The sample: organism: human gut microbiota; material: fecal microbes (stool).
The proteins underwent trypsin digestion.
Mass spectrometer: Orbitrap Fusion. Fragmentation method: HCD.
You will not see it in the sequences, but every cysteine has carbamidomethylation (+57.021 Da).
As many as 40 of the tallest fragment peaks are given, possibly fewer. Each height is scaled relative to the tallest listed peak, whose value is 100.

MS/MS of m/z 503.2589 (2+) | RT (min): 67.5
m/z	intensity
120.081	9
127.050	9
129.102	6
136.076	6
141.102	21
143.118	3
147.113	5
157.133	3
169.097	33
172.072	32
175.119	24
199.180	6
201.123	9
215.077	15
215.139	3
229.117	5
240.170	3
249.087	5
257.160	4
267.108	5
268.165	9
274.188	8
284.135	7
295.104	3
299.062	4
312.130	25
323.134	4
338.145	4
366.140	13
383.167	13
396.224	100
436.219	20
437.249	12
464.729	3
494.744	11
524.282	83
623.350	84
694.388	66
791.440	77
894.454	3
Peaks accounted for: y1 +R 175.12 | y2 +V 274.19 | y3 +Y 437.25 | y4 +S 524.28 | y5 +V 623.35 | y6 +A 694.39 | y7 +P 791.44 | y7^2 396.22 | b2 +(+43.01)-GN 215.08 | b3 +P 312.13 | b4 +A 383.17 | y2-NH3 257.16 | b3-NH3 295.10 | b4-NH3 366.14 | a3 284.14 | precursor-NH3^2 494.74 | int. PA-CO 141.10 | int. PA 169.10 | int. PAV 268.17 | imm. Y 136.08
Proposed sequence: (+43.01)-GNPAVSYVR [0.90]
Modified residues: carbamylation on the N-terminus | Molecular formula: C43H68N14O14 | Monoisotopic mass: 1004.5039 Da | Mass error: -0.7 ppm | Measured neutral mass: 1004.503 Da